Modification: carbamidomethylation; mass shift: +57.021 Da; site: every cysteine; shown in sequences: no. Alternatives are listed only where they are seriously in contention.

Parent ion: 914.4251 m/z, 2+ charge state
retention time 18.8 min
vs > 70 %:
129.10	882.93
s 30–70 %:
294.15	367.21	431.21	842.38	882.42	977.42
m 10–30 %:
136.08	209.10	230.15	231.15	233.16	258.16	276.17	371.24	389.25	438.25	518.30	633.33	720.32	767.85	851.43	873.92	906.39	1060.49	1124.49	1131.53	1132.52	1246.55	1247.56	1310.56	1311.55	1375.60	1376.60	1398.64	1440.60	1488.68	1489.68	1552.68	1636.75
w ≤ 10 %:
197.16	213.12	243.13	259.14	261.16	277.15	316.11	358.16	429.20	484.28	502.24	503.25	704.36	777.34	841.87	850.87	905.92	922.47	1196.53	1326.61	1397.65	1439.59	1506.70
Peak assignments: 882.93 -> p-64^2 M+1, 129.10 -> y1-18, 882.42 -> p-64^2, 294.15 -> y2, 367.21 -> y3-64, 431.21 -> y3, 842.38 -> y8-64, 977.42 -> y9, 1489.68 -> y14-64 M+1, 389.25 -> b3, 906.39 -> y8, 1060.49 -> y10-64, 276.17 -> b2, 1124.49 -> y10, 371.24 -> b3-18, 633.33 -> b5, 1132.52 -> y11-64 M+1, 1131.53 -> y11-64, 438.25 -> y4-64, 1488.68 -> y14-64, 720.32 -> y6, 1246.55 -> y12-64, 1376.60 -> y13-64 M+1, 1375.60 -> y13-64, 767.85 -> b14^2, 1311.55 -> y12 M+1, 258.16 -> b2-18, 851.43 -> b7, 230.15 -> y2-64, 518.30 -> b4, 1552.68 -> y14, 1310.56 -> y12, 922.47 -> b8, 429.20 -> internal LEDA, 259.14 -> b2-17, 1397.65 -> b13, 841.87 -> y15-17^2, 1326.61 -> b12, 905.92 -> p-17^2, 502.24 -> y4, 704.36 -> b6, 316.11 -> internal EDA, 1439.59 -> y13, 358.16 -> internal LED
Proposed sequence: KFLEDAFAGESMAHM(+15.99)K [very strong, 99%]
Elemental formula: C80H122N20O25S2 | Bond coverage: 11 of 15 | Source protein: Chain A, Rubrerythrin From Pyrococcus Furiosus (COPRO5265_0476, B5Y7T8) | Taxon: Coprothermobacter proteolyticus | Order not fixed by the main ion series: K1-F2, G9-E10, S11-M12, M15-K16

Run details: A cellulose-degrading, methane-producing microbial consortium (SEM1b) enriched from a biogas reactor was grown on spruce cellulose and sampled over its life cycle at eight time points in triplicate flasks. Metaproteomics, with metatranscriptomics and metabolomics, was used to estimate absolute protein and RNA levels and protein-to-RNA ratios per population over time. Conditions of this sample: organism: SEM1b microbial consortium (Ruminiclostridium thermocellum, Coprothermobacter proteolyticus, Methanothermobacter thermautotrophicus and others); material: cells from culture; medium: spruce cellulose medium; time: 13 h. The enzyme used for digestion was trypsin. The measurements used Q Exactive as the mass spectrometer and HCD for fragmentation.